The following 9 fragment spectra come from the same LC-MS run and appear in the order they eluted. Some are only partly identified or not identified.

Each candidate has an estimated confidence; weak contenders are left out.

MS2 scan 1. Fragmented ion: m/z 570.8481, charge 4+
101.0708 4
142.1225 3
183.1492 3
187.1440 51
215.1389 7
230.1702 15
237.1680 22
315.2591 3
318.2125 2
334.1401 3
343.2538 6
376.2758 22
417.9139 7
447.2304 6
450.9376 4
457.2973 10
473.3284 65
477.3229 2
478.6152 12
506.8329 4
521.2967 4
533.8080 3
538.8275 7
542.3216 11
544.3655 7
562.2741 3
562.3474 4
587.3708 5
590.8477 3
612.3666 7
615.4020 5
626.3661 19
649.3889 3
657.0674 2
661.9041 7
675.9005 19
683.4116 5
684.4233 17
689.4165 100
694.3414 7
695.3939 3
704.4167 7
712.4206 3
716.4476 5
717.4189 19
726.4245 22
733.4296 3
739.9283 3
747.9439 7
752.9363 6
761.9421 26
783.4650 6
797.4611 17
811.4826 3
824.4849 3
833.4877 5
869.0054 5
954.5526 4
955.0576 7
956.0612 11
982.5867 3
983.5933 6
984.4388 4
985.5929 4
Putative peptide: TIPITREEK(tmt)PAVTAAPK(tmt), probability 0.99
Monoisotopic mass: 2279.3619 Da
From protein: Alpha-crystallin B chain (CRYAB, A0ABI7Z4K2)
Observed mass: 2279.363 Da
Ions assigned: a2 (187.1440) | b2 (215.1389) | tag ion (230.1702) | y2++ (237.1680) | y1 (376.2758) | y2 (473.3284) | y3 (544.3655) | y4 (615.4020) | b9++ (649.3889) | y14+++ (657.0674) | y15+++ (689.4165) | y5 (716.4476) | b11++ (733.4296) | b13-H2O++ (824.4849) | b13++ (833.4877) | b14++ (869.0054) | y8 (983.5933)

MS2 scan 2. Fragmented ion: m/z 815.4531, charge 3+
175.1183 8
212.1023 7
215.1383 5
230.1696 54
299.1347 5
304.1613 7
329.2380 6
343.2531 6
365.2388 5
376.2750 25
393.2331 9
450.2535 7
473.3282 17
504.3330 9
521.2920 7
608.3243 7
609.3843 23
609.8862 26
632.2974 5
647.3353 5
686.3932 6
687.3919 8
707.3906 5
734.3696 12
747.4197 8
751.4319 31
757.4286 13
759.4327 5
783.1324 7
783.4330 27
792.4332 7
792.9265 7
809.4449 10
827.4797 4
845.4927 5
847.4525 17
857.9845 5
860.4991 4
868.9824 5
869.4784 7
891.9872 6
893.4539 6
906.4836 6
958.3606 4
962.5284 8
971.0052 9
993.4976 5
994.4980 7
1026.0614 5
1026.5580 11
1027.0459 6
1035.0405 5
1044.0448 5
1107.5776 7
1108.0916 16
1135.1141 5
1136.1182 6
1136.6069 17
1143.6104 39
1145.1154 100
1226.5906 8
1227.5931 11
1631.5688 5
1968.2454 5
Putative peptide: (tmt)-YGASVGEFADK(tmt)LNEQK(tmt) selected as M+1, probability 0.99
Monoisotopic mass: 2442.3363 Da
From protein: ATP synthase subunit b (ATP5PB, A0ABI7Z181)
Observed mass: 2443.337 Da (M+1 peak)
Ions assigned: tag ion (230.1696) | a1 (365.2388) | y1 (376.2750) | b1 (393.2331) | b2 (450.2535) | y2 (504.3330) | b3 (521.2920) | b4 (608.3243) | y6++ (609.3843) | y6++ isotope (609.8862) | b5 (707.3906) | y4 (747.4197) | b11++ (792.4332) | precursor-NH3+++ (809.4449) | y5 (860.4991) | y11++ (868.9824) | y11++ isotope (869.4784) | b7 (893.4539) | y15++ (1026.0614) | y15++ isotope (1026.5580) | b10 (1226.5906) | b10 isotope (1227.5931)

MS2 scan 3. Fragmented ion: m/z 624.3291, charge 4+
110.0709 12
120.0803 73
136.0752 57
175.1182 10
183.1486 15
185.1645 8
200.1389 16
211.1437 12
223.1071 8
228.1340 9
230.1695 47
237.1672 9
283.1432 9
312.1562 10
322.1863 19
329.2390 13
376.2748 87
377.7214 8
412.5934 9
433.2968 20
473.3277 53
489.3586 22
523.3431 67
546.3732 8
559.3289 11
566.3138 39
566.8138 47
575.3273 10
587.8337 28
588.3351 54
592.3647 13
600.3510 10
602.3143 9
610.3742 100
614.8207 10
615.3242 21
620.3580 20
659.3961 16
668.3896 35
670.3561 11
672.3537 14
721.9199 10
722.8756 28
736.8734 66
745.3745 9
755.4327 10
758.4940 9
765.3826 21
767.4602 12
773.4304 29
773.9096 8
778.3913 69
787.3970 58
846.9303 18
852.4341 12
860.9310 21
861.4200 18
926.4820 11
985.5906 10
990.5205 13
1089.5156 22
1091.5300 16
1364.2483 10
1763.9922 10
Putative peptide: (tmt)-VTEVTRTDDPETFYSFK(tmt) selected as M+1, probability 0.99
Monoisotopic mass: 2492.2841 Da
From protein: Cystatin kininogen-type domain-containing protein (KNG1, A0ABI7ZEX4)
Observed mass: 2493.287 Da (M+1 peak)
Ions assigned: F immonium (120.0803) | Y immonium (136.0752) | tag ion (230.1695) | b1 (329.2390) | y1 (376.2748) | y2 (523.3431) | b3 (559.3289) | b8++ (566.3138) | b8++ isotope (566.8138) | y3-H2O (592.3647) | y3 (610.3742) | b9-H2O++ (614.8207) | b9-H2O++ isotope (615.3242) | b10++ (672.3537) | b11++ (736.8734) | y4-H2O (755.4327) | y4 (773.4304) | b12-H2O++ (778.3913) | b12++ (787.3970) | b13++ (860.9310)

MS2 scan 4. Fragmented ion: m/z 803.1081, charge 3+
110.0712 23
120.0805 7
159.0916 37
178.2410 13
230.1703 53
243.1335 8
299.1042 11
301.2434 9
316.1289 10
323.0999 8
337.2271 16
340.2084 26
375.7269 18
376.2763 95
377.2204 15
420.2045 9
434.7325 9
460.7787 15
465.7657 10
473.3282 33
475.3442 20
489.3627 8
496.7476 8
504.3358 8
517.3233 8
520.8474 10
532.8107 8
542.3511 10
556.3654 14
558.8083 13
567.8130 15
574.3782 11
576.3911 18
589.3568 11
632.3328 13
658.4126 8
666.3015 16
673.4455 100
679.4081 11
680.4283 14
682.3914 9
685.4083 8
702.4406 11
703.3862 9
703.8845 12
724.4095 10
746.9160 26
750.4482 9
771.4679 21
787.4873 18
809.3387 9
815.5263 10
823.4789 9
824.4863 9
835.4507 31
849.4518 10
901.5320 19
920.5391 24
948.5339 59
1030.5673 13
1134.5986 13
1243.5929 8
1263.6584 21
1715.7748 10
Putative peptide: unassigned
Observed mass: 2406.302 Da

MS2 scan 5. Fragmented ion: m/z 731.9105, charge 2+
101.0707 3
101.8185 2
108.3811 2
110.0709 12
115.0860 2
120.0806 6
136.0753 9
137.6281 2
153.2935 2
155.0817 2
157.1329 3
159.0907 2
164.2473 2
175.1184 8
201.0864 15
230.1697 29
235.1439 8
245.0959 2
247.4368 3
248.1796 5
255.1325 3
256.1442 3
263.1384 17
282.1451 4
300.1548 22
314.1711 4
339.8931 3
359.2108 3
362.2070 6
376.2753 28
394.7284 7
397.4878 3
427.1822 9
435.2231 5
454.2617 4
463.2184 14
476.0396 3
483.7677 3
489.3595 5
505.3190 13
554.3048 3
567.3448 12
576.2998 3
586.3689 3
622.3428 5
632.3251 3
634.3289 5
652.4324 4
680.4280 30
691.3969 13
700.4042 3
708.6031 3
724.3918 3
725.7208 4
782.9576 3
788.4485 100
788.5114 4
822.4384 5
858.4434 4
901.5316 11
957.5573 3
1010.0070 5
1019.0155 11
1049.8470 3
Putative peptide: AEVYVIPWEK(tmt), probability 0.99
Monoisotopic mass: 1461.8071 Da
From protein: Cystatin kininogen-type domain-containing protein (KNG1, A0ABI7ZEX4)
Observed mass: 1461.806 Da
Ions assigned: Y immonium (136.0753) | W immonium (159.0907) | b2 (201.0864) | tag ion (230.1697) | VY-CO internal (235.1439) | VY internal (263.1384) | b3-H2O (282.1451) | b3 (300.1548) | VYV internal (362.2070) | y1 (376.2753) | a4 (435.2231) | b4 (463.2184) | y2 (505.3190) | y3 (691.3969) | y4 (788.4485) | y5 (901.5316)

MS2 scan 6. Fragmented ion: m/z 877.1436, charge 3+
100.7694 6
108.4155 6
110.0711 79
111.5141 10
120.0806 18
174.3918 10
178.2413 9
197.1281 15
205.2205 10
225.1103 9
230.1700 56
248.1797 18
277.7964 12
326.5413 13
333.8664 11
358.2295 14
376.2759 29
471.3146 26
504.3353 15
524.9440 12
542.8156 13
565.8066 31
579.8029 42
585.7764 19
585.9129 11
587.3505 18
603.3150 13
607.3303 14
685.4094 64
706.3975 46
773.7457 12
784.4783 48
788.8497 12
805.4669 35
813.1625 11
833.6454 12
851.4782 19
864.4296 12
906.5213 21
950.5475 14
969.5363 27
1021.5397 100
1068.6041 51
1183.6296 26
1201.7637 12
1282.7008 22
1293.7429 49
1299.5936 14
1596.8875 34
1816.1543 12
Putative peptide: (tmt)-DVYVVTDHIPVFVTM(ox)YQK(tmt) selected as M+1, probability 0.90
Monoisotopic mass: 2627.4075 Da
From protein: PKD domain-containing protein (GPNMB, A0ABI7XZD3)
Observed mass: 2628.409 Da (M+1 peak)
Ions assigned: H immonium (110.0711) | F immonium (120.0806) | tag ion (230.1700) | y1 (376.2759) | y2 (504.3353) | b8++ (579.8029) | b3 (607.3303) | b4 (706.3975) | b5 (805.4669) | y5-CH4SO (851.4782) | b6 (906.5213) | y6-CH4SO (950.5475) | b7 (1021.5397) | y9-CH4SO (1293.7429)

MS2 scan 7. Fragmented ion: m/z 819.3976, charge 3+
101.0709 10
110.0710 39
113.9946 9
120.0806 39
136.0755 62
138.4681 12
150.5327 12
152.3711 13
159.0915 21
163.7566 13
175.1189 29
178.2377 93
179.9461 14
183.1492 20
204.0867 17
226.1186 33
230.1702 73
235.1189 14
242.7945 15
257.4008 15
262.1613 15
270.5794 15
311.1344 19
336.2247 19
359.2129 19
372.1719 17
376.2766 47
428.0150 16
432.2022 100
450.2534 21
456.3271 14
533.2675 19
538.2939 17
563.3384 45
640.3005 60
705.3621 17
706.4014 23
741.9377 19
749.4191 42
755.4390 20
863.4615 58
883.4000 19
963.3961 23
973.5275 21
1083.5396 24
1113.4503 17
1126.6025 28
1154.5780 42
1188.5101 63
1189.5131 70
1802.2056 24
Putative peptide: (tmt)-GYIWNYGALPQTWEDPC(cam)R selected as M+1, probability 0.99
Monoisotopic mass: 2454.1630 Da
From protein: inorganic diphosphatase (PPA2, A0ABI7ZF46)
Observed mass: 2455.171 Da (M+1 peak)
Ions assigned: Q immonium (101.0709) | Y immonium (136.0755) | W immonium (159.0915) | y1 (175.1189) | tag ion (230.1702) | y3 (432.2022) | b2 (450.2534) | b3 (563.3384) | b4 (749.4191) | b5 (863.4615) | y7 (963.3961) | b7 (1083.5396) | b8 (1154.5780) | y9 (1188.5101) | y9 isotope (1189.5131)

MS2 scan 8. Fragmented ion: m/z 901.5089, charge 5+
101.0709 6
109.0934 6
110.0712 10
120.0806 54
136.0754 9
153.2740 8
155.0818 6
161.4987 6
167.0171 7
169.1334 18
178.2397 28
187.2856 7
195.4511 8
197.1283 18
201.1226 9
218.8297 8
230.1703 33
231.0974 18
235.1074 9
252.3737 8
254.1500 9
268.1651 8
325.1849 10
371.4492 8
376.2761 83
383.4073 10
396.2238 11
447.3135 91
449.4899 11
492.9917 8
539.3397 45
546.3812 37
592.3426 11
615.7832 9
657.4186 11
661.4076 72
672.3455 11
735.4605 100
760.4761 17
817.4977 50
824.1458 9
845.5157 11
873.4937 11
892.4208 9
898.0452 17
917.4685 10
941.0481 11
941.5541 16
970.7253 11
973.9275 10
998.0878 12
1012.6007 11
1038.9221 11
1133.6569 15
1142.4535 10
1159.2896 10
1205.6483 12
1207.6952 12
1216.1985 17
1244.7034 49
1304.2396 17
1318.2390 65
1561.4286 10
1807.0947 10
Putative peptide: ILQEGVDPK(tmt)K(tmt)LDSLTTSFGFPVGAATLVDEVGVDVAK(tmt), probability 0.90
Monoisotopic mass: 4502.5132 Da
From protein: enoyl-CoA hydratase (HADHA, A0ABI7XMS2)
Observed mass: 4502.508 Da
Ions assigned: Q immonium (101.0709) | F immonium (120.0806) | PV-CO internal (169.1334) | PV internal (197.1283) | SL internal (201.1226) | tag ion (230.1703) | SF internal (235.1074) | PVG internal (254.1500) | PVGA internal (325.1849) | y1 (376.2761) | PVGAA internal (396.2238) | y2 (447.3135) | y3 (546.3812) | y4 (661.4076) | y5 (760.4761) | y6 (817.4977) | b12++ (898.0452) | b13++ (941.5541) | b14++ (998.0878) | b17-H2O++ (1133.6569) | b18++ (1216.1985) | b19++ (1244.7034) | b20++ (1318.2390)

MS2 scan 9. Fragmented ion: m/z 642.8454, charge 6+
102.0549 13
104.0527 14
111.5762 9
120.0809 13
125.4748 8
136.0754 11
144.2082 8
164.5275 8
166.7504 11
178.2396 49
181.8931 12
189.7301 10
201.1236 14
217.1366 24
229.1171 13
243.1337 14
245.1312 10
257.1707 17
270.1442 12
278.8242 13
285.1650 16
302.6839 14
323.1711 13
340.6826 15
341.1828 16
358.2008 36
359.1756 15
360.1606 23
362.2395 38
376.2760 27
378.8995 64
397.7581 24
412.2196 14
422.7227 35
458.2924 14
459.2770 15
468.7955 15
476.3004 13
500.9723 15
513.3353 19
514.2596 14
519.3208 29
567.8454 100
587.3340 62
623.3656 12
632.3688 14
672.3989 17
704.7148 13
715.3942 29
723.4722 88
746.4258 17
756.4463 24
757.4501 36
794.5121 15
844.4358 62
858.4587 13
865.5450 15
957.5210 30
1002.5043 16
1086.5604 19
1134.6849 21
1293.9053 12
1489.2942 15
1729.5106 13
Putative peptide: (tmt)-AASQQEIEQSIETLNMLMLDLEPTAAAPLHK(tmt) selected as M+1, probability 0.98
Monoisotopic mass: 3850.0262 Da
From protein: Tensin 1 (TNS1, A0ABI7Y9K7)
Observed mass: 3851.029 Da (M+1 peak)
Ions assigned: E immonium (102.0549) | M immonium (104.0527) | SI internal (201.1236) | ML-CO internal (217.1366) | LD internal (229.1171) | EI internal (243.1337) | ML internal (245.1312) | y2++ (257.1707) | PTA internal (270.1442) | PTAA internal (341.1828) | LNM internal (359.1756) | MLD internal (360.1606) | y4++ (362.2395) | y1 (376.2760) | y9+++ (378.8995) | y5++ (397.7581) | PTAAA internal (412.2196) | b3 (459.2770) | y7++ (468.7955) | y2 (513.3353) | y8++ (519.3208) | y9++ (567.8454) | b4 (587.3340) | y10-H2O++ (623.3656) | y10++ (632.3688) | b5 (715.3942) | y4 (723.4722) | y12++ (746.4258) | y5 (794.5121) | b6 (844.4358) | y6 (865.5450) | b7 (957.5210) | b8 (1086.5604) | y9 (1134.6849)

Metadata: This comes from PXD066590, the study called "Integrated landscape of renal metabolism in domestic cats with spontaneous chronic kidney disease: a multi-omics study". The sample derives from Felis catus. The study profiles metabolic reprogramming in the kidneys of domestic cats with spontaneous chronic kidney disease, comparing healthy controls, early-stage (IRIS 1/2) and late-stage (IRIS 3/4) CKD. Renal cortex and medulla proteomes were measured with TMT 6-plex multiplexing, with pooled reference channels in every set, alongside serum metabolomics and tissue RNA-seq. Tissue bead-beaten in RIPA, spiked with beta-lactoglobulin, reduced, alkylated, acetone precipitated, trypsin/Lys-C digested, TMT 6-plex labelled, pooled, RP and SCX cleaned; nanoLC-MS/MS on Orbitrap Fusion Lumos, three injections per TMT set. Sample conditions: material: kidney medulla. The digestion used trypsin. Measurements were performed with Orbitrap Fusion Lumos as the instrument.